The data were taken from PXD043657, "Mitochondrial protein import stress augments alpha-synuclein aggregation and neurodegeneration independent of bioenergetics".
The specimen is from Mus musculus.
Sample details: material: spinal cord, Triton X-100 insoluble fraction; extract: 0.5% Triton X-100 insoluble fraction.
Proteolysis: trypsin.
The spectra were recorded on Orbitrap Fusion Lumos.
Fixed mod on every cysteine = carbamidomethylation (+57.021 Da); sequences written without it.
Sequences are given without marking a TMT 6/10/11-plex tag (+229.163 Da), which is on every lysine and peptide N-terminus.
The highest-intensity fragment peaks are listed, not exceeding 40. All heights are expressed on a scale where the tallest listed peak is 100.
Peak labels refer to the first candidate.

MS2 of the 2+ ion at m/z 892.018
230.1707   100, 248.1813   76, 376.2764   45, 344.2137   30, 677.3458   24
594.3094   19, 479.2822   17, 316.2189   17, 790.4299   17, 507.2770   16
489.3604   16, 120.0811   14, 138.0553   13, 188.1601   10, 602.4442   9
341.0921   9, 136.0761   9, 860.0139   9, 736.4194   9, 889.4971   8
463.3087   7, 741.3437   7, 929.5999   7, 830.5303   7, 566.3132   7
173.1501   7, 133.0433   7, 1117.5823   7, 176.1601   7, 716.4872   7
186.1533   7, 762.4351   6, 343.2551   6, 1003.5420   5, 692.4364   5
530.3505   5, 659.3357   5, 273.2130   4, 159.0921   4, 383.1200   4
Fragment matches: 136.0761 is imm Y, 230.1707 is cleaved tag, 316.2189 is a1, 344.2137 is b1, 376.2764 is y1, 479.2822 is a2, 489.3604 is y2, 507.2770 is b2, 566.3132 is a3, 594.3094 is b3, 602.4442 is y3, 677.3458 is b4-CH4SO, 716.4872 is y4, 741.3437 is b4, 790.4299 is b5-CH4SO, 830.5303 is y5, 860.0139 is p-CH4SO^2, 889.4971 is b6-CH4SO, 929.5999 is y6, 1003.5420 is b7-CH4SO, 1117.5823 is b8-CH4SO
Best candidate: NYSM[Oxidation]IVNNLLK
Confidence in the match: confident
Calculated mass: 1782.0115 Da | Cleavages seen: 10 of 10 | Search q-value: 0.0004 | Source protein: Calcyclin-binding protein (Cacybp, Q9CXW3) | Location: 125-135 | Order not shown by the fragments: none